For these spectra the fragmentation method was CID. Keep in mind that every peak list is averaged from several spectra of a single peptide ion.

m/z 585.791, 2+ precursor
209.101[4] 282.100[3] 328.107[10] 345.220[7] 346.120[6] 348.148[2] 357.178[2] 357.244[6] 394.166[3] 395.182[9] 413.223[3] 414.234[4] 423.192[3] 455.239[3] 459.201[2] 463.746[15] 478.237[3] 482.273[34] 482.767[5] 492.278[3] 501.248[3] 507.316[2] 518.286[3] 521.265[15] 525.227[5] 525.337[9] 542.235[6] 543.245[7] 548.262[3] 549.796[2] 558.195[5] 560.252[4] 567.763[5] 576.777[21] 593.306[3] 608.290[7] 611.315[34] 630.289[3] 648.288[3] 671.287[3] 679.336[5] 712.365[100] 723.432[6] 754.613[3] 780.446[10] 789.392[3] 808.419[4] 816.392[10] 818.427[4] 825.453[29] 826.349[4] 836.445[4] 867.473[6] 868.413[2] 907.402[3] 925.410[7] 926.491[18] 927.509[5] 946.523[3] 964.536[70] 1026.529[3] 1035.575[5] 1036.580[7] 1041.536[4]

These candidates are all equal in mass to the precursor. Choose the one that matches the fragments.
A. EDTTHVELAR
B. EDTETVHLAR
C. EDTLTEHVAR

Chosen: C (EDTLTEHVAR).

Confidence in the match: 0.99
Ion assignments:
mz,ion
328.107,b(3)-H2O+
345.220,y(3)+
346.120,b(3)+
413.223,y(7)++
455.239,y(8)-NH3++
459.201,b(4)+
463.746,y(8)++
482.273,y(4)+
521.265,y(9)++
542.235,b(5)-H2O+
560.252,b(5)+
576.777,prec-H2O++
593.306,y(5)-H2O+
611.315,y(5)+
671.287,b(6)-H2O+
712.365,y(6)+
808.419,y(7)-NH3+
825.453,y(7)+
826.349,b(7)+
907.402,b(8)-H2O+
925.410,b(8)+
926.491,y(8)+
927.509,y(8)+ isotope
1041.536,y(9)+